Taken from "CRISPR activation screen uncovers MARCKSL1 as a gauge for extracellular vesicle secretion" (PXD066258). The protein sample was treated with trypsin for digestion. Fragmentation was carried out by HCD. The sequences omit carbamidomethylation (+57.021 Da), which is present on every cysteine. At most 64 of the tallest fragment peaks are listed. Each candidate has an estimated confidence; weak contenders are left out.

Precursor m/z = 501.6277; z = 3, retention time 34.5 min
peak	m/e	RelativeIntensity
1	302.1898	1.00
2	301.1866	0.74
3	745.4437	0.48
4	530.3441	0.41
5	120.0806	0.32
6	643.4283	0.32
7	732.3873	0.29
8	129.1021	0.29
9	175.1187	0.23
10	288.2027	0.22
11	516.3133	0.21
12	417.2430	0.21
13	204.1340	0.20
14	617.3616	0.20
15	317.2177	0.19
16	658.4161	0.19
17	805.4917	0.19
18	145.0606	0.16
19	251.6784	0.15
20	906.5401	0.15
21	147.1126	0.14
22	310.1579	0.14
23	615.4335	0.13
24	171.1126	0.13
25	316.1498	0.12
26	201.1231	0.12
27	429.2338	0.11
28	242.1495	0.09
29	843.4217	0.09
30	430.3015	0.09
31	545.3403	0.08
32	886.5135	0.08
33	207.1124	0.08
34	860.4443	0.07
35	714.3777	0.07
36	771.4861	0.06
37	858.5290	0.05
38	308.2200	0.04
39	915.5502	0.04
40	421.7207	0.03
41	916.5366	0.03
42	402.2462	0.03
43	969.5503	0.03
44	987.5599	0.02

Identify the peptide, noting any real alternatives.
IRFLLQDTVELR (prob. 99%)

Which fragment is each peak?
| m/z | ion |
|---|---|
| 530.3441 | b4 |
| 120.0806 | Imm-F |
| 643.4283 | b5 |
| 732.3873 | y6 |
| 175.1187 | y1 |
| 288.2027 | y2 |
| 516.3133 | y4 |
| 417.2430 | y3 |
| 617.3616 | y5 |
| 615.4335 | a5 |
| 316.1498 | internal DTV |
| 843.4217 | y7-17 |
| 886.5135 | b7 |
| 860.4443 | y7 |
| 714.3777 | y6-18 |
| 771.4861 | b6 |
| 421.7207 | y7-18^2 |
| 969.5503 | b8-18 |
| 987.5599 | b8 |

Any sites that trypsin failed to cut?
Number missed: 1, directly after R2.

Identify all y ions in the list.
y1, y2, y3, y4, y5, y6 and y7.

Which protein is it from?
Eukaryotic translation initiation factor 4 gamma 2 (EIF4G2, P78344), residues 294 to 305.